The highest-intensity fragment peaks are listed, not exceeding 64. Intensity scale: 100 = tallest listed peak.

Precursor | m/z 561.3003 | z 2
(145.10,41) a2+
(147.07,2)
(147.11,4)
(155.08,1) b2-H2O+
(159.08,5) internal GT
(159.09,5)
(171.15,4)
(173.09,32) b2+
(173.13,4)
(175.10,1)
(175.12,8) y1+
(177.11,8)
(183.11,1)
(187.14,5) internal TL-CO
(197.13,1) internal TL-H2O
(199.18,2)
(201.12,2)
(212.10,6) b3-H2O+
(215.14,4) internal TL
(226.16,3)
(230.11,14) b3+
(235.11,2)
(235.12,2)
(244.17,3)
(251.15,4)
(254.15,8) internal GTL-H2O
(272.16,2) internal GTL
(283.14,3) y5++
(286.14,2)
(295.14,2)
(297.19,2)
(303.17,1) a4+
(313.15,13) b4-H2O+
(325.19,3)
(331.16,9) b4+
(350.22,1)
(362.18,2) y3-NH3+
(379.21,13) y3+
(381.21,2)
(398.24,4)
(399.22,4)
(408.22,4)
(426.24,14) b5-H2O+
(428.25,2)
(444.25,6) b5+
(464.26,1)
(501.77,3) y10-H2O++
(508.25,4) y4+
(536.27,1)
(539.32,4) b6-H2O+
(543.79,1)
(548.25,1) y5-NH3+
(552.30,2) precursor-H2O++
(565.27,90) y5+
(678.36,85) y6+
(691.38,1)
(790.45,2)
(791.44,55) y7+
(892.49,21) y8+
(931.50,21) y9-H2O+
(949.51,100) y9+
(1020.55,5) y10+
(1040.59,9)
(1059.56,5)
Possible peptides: {"TAGTLLGEGFR": "secure, 99%"}
Monoisotopic mass: 1120.5877 Da | Mass error: -1.4 ppm | Share of listed intensity explained: 87% | Bonds covered: 9 of 10 | From protein: ATPase family AAA domain-containing protein 3A (Atad3a, Q925I1) | Observed mass: 1120.586 Da

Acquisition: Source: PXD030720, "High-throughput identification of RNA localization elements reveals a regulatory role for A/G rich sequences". The material is from Mus musculus. Conditions of this sample: material: RNA pull-down eluate from differentiated neuronal cell lysate; extract: desthiobiotinylated RNA affinity purification. Peptides were generated by digestion with trypsin. Source instrument: Q Exactive HF. Peaks come from MaxQuant's processed lists, in which most multiply charged fragments are given as 1+.